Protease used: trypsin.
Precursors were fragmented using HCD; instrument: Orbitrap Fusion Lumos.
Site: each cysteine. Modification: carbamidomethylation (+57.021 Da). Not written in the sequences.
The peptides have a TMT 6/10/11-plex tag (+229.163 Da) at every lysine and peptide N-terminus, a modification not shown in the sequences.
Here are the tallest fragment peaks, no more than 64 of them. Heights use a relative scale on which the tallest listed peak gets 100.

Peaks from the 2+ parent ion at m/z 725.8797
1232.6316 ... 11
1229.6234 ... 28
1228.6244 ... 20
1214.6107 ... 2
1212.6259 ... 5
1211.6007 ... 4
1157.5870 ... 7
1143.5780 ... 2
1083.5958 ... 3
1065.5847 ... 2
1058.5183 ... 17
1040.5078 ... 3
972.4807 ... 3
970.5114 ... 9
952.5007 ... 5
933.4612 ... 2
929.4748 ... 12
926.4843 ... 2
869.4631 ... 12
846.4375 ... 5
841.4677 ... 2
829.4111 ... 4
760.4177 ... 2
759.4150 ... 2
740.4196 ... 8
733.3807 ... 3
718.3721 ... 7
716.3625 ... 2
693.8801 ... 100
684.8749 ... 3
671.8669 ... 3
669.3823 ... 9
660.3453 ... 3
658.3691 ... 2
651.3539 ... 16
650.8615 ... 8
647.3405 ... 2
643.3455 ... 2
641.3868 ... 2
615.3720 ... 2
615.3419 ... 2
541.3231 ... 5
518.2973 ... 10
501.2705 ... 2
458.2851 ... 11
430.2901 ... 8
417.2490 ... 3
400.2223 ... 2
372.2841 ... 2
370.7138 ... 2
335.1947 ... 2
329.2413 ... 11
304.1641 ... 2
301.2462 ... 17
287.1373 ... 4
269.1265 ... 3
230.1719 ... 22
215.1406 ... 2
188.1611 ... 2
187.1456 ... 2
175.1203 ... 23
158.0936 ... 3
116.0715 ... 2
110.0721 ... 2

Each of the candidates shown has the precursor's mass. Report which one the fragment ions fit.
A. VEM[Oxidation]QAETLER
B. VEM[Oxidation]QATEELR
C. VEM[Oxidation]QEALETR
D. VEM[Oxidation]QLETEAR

Option A. Matched ions (b and y): 11 for A, 8 for B, 8 for C and 6 for D.

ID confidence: 99%
Peaks accounted for: {"158.0936": "y1-NH3", "175.1203": "y1", "230.1719": "intact tag", "287.1373": "y2-NH3", "301.2462": "a1", "304.1641": "y2", "329.2413": "b1", "400.2223": "y3-NH3", "417.2490": "y3", "430.2901": "a2", "458.2851": "b2", "501.2705": "y4-NH3", "518.2973": "y4", "541.3231": "b3-CH4SO", "647.3405": "y5", "669.3823": "b4-CH4SO", "693.8801": "parent-CH4SO++", "718.3721": "y6", "733.3807": "b4", "740.4196": "b5-CH4SO", "829.4111": "y7-NH3", "846.4375": "y7", "869.4631": "b6-CH4SO", "929.4748": "y8-CH4SO", "933.4612": "b6", "970.5114": "b7-CH4SO", "1058.5183": "y9-CH4SO", "1083.5958": "b8-CH4SO"}